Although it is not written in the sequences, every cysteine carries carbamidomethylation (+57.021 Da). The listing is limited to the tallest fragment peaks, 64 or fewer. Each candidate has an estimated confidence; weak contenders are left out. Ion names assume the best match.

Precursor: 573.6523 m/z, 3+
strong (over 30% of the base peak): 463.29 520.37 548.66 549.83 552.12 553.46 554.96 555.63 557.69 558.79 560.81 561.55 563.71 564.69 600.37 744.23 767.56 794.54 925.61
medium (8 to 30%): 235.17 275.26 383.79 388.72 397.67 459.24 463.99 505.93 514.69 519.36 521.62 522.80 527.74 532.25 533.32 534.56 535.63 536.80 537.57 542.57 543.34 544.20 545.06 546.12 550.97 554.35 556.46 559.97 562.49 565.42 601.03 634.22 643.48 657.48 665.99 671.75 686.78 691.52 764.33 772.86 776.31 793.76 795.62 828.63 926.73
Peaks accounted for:
691.52: y5
828.63: y6
925.61: y7
463.29: y7²⁺
600.37: y9²⁺
520.37: b4
657.48: b5
794.54: b6
505.93: b8-H2O²⁺
795.62: b6 iso1
926.73: y7 iso1
Putative IDs:
  LR(+6)EDHHPHLIFHR(+6) (prob. 25%)
Precursor neutral mass: 1717.935 Da

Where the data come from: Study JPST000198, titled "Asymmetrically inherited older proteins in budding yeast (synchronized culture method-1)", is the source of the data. organism=Saccharomyces cerevisiae. The sample: material: daughter cells; treatment: alpha-factor synchronization; time: one cell cycle after G1 release; fraction: fraction 18. Enzyme used for proteolysis: trypsin. Note that the instrument was LTQ Orbitrap. Fragment masses are of low resolution, good to about 0.5 m/z.